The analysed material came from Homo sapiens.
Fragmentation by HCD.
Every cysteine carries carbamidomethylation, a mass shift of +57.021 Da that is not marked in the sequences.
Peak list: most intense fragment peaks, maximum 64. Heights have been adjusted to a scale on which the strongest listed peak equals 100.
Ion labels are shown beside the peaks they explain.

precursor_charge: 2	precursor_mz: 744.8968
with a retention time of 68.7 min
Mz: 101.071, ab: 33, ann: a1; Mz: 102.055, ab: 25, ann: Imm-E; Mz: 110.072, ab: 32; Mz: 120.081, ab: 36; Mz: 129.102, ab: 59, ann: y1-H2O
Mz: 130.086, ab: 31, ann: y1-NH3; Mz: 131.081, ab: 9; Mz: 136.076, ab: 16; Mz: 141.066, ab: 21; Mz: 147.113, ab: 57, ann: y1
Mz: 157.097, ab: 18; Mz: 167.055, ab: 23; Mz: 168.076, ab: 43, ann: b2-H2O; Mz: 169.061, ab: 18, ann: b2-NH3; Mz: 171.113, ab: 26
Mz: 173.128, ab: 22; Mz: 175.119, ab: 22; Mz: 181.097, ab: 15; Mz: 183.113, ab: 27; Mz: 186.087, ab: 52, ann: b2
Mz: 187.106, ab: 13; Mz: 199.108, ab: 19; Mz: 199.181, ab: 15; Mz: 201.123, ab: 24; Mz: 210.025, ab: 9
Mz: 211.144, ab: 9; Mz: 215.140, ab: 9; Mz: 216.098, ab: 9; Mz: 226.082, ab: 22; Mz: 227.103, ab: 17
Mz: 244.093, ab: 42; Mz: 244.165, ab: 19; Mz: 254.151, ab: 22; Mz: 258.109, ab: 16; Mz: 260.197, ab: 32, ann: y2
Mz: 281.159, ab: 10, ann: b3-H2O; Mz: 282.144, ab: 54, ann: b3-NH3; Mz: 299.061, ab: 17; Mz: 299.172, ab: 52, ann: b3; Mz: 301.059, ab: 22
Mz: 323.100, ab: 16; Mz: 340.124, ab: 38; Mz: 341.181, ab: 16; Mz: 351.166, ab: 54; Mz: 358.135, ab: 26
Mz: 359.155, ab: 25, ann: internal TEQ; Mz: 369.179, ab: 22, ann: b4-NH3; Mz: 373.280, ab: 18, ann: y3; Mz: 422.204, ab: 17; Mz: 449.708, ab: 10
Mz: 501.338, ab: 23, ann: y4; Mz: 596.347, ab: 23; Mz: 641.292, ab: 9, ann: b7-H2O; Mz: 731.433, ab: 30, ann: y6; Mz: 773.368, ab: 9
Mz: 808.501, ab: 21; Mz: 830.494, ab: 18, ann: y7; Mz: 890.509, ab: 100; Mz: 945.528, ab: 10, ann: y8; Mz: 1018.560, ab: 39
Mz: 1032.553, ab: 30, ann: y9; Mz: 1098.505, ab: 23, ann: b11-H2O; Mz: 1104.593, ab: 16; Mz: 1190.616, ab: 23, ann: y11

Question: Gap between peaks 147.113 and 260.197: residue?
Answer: The gap equals 113.084 and corresponds to leucine or isoleucine (L/I), which has a residue mass of 113.084.

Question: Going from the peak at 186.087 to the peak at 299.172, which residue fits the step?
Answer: Here the gap is 113.085, a match for leucine or isoleucine (L/I) with its residue mass of 113.084.

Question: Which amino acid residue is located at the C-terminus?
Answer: K, lysine.

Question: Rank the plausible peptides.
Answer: QGLSASDVTEQIIK
Certainty: 0.99

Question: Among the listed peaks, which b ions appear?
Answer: b2 and b3.

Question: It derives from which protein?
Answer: Methyl-CpG-binding domain protein 2 (MBD2, Q9UBB5), residues 288 to 301.